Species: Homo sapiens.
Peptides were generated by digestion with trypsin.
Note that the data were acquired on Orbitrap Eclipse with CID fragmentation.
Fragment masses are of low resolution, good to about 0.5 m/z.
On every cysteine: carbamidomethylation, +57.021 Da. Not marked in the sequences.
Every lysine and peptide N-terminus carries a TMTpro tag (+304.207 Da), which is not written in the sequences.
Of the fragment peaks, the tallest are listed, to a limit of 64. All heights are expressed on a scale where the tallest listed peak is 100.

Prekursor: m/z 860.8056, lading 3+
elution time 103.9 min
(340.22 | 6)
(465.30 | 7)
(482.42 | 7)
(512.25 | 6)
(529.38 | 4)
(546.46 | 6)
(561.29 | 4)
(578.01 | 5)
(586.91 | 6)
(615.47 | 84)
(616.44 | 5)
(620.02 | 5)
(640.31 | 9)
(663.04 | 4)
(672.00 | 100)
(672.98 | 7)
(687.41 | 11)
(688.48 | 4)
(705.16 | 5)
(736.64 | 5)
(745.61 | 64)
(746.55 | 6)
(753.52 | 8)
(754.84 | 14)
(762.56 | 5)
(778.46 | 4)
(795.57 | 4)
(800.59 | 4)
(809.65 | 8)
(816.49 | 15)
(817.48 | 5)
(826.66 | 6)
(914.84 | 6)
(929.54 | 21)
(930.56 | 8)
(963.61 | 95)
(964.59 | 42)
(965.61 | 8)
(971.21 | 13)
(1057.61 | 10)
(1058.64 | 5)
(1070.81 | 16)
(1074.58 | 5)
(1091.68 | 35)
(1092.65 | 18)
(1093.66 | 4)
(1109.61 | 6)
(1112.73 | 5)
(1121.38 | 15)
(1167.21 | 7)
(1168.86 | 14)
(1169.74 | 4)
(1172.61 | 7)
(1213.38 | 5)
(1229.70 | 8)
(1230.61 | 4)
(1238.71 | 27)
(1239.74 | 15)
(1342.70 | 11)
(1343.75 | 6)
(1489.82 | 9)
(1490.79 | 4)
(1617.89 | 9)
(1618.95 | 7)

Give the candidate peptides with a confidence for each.
* EGPVEIQDGLFQPLLQATLAH (confidence 99%)

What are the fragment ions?
m/z 340.22: y3
m/z 482.42: y9++
m/z 512.25: y5
m/z 546.46: y10++
m/z 615.47: b9++
m/z 620.02: y11++
m/z 640.31: y6
m/z 663.04: b10-H2O++
m/z 672.00: b10++
m/z 687.41: b4
m/z 688.48: b4 isotope
m/z 705.16: y13++
m/z 745.61: b11++
m/z 762.56: y14++
m/z 800.59: b12-H2O++
m/z 809.65: b12++
m/z 816.49: b5
m/z 826.66: y15++
m/z 929.54: b6
m/z 930.56: b6 isotope
m/z 963.61: y9
m/z 964.59: y9 isotope
m/z 971.21: b15++
m/z 1057.61: b7
m/z 1058.64: b7 isotope
m/z 1070.81: b17++
m/z 1091.68: y10
m/z 1092.65: y10 isotope
m/z 1121.38: b18++
m/z 1168.86: b19-H2O++
m/z 1172.61: b8
m/z 1213.38: b20++
m/z 1229.70: b9
m/z 1230.61: b9 isotope
m/z 1238.71: y11
m/z 1239.74: y11 isotope
m/z 1342.70: b10
m/z 1343.75: b10 isotope
m/z 1489.82: b11
m/z 1490.79: b11 isotope
m/z 1617.89: b12
m/z 1618.95: b12 isotope

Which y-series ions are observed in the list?
y3, y5, y6, y9, y10, y11, y13, y14 and y15.

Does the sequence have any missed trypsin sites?
There are none.

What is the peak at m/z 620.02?
The ion y11++ accounts for m/z 620.02: the last 11 residues (FQPLLQATLAH), charge 2+.

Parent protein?
Rhodopsin kinase GRK1 (GRK1, Q15835), residues 136 to 156.